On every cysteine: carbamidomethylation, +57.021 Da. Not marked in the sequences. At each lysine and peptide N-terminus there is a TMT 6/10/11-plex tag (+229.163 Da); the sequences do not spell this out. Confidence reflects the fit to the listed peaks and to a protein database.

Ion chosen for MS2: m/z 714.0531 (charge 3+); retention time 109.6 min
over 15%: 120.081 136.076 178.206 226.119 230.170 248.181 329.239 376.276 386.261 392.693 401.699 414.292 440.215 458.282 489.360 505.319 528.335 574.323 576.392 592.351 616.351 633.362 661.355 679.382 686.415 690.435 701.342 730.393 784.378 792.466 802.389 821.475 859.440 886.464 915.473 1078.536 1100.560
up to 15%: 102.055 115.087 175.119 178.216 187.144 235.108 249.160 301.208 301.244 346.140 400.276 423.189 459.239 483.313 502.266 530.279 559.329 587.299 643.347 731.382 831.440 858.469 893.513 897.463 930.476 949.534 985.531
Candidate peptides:
1) ALCSPQVDFTLSSEK	confident, 99%
Calculated monoisotopic mass: 2139.1288 Da | Bonds covered: 13 of 14 | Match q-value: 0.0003 | Observed mass: 2139.137 Da | Residues the ladder does not order: P5-Q6
Annotation: {"E immonium": 102.055, "F immonium": 120.081, "intact tag": 230.170, "b1": 301.208, "y1": 376.276, "b2": 414.292, "int PQVD": 440.215, "y2": 505.319, "b3": 574.323, "y3": 592.351, "a4": 633.362, "b4-H2O": 643.347, "b4": 661.355, "y4": 679.382, "y5": 792.466, "a6": 858.469, "b6": 886.464, "y6": 893.513, "b7": 985.531, "b8": 1100.560}

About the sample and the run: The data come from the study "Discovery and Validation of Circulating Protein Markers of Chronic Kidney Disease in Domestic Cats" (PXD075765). This sample is of Felis catus origin. Digestion of the proteins employed trypsin. The data come from Orbitrap Fusion Lumos.